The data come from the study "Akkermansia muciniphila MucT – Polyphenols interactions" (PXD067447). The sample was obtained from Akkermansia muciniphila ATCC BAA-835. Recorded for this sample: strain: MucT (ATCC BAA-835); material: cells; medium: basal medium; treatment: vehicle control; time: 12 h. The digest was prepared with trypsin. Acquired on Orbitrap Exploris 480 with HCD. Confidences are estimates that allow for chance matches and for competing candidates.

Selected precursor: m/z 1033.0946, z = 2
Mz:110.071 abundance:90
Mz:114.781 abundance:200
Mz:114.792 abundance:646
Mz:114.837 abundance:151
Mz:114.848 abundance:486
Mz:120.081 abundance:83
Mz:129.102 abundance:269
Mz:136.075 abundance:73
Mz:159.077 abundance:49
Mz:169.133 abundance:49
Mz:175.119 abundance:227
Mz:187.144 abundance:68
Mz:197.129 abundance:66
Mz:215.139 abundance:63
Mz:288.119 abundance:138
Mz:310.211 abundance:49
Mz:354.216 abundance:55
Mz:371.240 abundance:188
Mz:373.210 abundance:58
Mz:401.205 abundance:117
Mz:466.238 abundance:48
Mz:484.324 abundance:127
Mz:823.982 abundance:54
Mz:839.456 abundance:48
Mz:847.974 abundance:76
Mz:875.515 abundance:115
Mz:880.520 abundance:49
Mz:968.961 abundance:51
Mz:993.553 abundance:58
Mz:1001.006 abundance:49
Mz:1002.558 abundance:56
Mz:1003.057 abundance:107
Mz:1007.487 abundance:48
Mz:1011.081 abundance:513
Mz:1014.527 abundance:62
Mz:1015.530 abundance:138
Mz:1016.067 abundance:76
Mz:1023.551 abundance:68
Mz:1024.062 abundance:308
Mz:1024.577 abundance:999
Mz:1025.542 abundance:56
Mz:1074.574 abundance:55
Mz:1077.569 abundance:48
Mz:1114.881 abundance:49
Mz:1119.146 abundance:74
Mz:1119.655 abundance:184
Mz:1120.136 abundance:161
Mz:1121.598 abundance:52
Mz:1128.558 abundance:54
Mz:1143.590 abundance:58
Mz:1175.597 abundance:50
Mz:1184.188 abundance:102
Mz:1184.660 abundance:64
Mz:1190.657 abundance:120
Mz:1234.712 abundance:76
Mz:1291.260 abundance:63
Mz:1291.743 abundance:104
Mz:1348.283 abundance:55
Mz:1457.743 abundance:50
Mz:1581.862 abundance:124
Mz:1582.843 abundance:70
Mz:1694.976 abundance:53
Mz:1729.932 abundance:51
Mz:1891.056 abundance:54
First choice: TIRIPVHMIETINKLMR (prob. 99%)
Elemental formula: C91H161N27O23S2
Monoisotopic mass: 2064.1700 Da
Precursor mass error: +2.2 ppm
Bonds covered: 7 of 16
Precursor neutral mass: 2064.175 Da
Residues the ladder does not order: T1-I2, P5-E10, T11-K14
Peaks accounted for:
110.071: imm. H
175.119: y1
187.144: a2
197.129: b2-18
215.139: b2
310.211: int IPV
354.216: b3-17
371.240: b3
484.324: b4
823.982: b14^2+
839.456: y14-17^2+
847.974: y14^2+
875.515: y7
880.520: b15^2+
1024.577: p-17^2+
1190.657: b10
1581.862: y13
1891.056: b16